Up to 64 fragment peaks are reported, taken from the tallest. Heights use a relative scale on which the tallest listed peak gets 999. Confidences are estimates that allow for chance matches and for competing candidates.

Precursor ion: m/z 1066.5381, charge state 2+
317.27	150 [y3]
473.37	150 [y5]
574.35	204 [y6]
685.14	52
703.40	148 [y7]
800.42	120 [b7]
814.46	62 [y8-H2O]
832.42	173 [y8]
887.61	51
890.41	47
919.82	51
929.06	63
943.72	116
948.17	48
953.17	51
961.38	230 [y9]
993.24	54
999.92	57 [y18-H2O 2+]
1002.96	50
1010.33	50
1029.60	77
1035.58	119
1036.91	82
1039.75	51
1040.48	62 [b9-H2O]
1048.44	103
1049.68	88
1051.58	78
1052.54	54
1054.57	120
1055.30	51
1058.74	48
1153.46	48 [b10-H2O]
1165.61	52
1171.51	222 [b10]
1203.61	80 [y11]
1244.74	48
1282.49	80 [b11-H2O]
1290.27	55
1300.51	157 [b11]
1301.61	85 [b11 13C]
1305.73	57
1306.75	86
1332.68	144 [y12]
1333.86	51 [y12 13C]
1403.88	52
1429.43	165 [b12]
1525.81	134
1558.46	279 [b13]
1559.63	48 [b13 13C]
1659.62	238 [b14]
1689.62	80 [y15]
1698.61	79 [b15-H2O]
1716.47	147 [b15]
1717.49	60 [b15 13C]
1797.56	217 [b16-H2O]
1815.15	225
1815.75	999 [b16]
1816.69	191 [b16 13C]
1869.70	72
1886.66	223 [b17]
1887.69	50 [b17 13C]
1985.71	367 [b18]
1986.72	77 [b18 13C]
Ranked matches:
1) DTLLDLEEEIEEETGVAVK | 90%
Modifications: none
Formula: C91H150N20O38
Calculated monoisotopic mass: 2131.0420 Da
Measured neutral mass: 2131.062 Da
Residues whose order the peaks leave open: D1-L4, D5-E7, E9-I10

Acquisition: The study's record names Bathymodiolus thermophilus and Bathymodiolus azoricus. The sample: material: gill tissue. The proteins were cleaved with trypsin. Fragment masses are of low resolution, good to about 0.5 m/z.